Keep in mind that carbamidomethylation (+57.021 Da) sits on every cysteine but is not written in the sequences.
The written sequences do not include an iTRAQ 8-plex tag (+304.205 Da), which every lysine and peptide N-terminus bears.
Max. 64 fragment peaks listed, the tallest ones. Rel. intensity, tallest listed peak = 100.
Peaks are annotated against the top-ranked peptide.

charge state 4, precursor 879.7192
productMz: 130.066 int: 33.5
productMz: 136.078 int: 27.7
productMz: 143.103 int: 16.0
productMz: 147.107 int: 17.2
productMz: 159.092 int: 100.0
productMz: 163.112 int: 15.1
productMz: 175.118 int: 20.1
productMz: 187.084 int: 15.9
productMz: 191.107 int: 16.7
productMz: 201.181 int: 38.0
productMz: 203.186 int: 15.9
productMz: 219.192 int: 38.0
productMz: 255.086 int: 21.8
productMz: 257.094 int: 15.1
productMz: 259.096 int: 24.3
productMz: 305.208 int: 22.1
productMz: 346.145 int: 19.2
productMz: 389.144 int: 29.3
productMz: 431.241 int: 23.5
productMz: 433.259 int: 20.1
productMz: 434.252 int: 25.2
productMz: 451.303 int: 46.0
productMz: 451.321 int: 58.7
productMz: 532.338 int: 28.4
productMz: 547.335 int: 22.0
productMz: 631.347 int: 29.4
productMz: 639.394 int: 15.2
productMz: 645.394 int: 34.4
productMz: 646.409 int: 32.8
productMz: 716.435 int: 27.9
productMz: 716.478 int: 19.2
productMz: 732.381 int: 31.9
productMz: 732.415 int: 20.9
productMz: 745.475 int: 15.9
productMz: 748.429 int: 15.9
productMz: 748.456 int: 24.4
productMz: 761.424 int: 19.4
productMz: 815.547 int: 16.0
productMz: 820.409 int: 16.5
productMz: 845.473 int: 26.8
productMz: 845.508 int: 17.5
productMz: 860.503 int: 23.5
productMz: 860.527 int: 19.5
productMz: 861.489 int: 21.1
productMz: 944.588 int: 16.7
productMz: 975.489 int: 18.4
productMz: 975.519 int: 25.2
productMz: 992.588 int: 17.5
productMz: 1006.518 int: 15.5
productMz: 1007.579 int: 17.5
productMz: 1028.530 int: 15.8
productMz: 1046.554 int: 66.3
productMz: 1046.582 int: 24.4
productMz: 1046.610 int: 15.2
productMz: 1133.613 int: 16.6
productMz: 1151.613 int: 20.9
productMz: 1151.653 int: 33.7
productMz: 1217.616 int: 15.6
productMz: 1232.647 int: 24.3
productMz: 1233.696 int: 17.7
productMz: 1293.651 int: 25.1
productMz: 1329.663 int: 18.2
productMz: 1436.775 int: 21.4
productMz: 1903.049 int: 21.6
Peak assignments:
451.321 → y1
748.456 → y4
861.489 → y14++
860.503 → b7
1007.579 → b8
1151.653 → b10
1436.775 → b12
944.588 → y6-H2O
1133.613 → b10-H2O
159.092 → imm. W
Match: TLGGGAVFSGWVPFNSSSSIIGQITPEAK (0.90)
PTMs: only the fixed ones
Explained intensity: 21%
Backbone bonds with an ion: 7 of 28
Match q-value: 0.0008
Taxon: Arachis hypogaea

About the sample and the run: Species of origin: Arachis hypogaea. Sample details: run type: fraction series; material: shell; extract: high-pH reversed-phase peptide fraction; itraq channels: mixed treatment conditions. Protein cleavage by trypsin. The spectra were recorded on TripleTOF 5600.